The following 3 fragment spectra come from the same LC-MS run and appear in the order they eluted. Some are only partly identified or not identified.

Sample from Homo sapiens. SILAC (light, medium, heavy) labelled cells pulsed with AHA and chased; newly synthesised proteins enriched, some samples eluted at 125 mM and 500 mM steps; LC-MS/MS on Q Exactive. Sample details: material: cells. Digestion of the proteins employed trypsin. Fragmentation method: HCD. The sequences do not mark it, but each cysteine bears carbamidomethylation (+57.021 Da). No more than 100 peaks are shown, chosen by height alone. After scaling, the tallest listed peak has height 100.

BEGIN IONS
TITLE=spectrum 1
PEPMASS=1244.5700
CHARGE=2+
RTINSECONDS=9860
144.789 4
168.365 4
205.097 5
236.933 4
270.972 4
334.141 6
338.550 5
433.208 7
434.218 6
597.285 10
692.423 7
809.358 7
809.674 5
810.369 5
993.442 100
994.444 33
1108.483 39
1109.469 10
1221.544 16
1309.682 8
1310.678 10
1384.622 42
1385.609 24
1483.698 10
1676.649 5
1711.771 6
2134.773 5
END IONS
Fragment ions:
  993.442 y8
  1384.622 y11
  1108.483 y9
  994.444 y8 iso1
  1221.544 y10
  1483.698 y12
  597.285 y4
  809.358 y6
  434.218 y3
  1711.771 y14
Interpretation: FN(deam)SPTTQDLVYIDPSPDYCVR (toss-up, 60%) or FNSPTTQ(deam)DLVYIDPSPDYCVR (long shot, 20%) or FNSPTTQDLVYIDPSPDYCVR via the M+1 peak (long shot, 10%)

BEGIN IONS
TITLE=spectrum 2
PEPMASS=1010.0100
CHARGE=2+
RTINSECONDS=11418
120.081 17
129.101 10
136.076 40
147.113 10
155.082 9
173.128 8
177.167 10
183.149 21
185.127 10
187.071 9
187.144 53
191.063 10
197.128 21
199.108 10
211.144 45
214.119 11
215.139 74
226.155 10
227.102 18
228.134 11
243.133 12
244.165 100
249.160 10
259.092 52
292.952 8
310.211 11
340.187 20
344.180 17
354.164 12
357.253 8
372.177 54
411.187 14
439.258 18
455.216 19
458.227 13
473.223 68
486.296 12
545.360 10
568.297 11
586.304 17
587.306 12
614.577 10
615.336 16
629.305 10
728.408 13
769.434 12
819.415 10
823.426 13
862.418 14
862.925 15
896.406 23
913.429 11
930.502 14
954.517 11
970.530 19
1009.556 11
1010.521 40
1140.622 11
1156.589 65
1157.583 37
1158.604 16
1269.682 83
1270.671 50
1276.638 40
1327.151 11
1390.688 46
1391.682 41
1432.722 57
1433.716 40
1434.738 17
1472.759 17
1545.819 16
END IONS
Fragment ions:
  244.165 y2
  1269.682 y11
  215.139 b2
  473.223 b4
  1156.589 y10
  1432.722 y12
  372.177 internal LEE
  187.144 a2
  259.092 internal EE
  211.144 internal LP
  136.076 immonium Y
  1433.716 y12 iso1
  1157.583 y10 iso1
  183.149 internal LP-28
  197.128 b2-18
  340.187 internal ELP
  970.530 y8
  455.216 b4-18
  344.180 b3
  586.304 b5
  1545.819 y13
  615.336 y5
  728.408 y6
  486.296 y4
  587.306 b5 iso1
  354.164 internal LEE-18
  243.133 internal LE
  568.297 b5-18
  129.101 y1-18
  147.113 y1
  226.155 y2-18
  187.071 internal DA
  357.253 y3
Interpretation: TLEELYLDANQIEELPK via the M+1 peak (very likely, 90%)
Monoisotopic mass: 2017.0256 Da
Residues whose order the peaks leave open: T1-L2, D8-A9, N10-Q11

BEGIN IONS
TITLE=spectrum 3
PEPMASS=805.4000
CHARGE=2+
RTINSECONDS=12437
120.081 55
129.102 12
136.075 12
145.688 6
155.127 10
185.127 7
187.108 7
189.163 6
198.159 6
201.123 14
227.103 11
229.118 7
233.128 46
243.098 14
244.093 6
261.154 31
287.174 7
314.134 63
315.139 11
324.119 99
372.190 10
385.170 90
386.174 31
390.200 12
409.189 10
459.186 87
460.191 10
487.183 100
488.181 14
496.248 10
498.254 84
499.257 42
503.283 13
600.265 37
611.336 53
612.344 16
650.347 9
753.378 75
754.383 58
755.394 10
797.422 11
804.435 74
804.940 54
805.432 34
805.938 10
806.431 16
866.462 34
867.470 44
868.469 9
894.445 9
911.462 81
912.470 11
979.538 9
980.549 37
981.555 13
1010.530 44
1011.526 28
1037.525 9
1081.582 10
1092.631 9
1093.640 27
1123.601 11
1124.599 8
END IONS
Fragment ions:
  487.183 b4
  324.119 b3
  459.186 a4
  911.462 y7
  120.081 immonium F
  1010.530 y8
  600.265 b5
  261.154 y2
  1011.526 y8 iso1
  503.283 y4
  129.102 y1-18
  136.075 immonium Y
  390.200 y3
  797.422 y6
  912.470 y7 iso1
  372.190 y3-18
  460.191 a4 iso1
  409.189 internal NFF
  650.347 y5
  894.445 y7-17
Interpretation: (pyro)-QDPYLVNFFLENK (near certain, 99%)
Monoisotopic mass: 1608.7824 Da
Error: +1.9 ppm
Residues whose order the peaks leave open: Q1-P3, N12-K13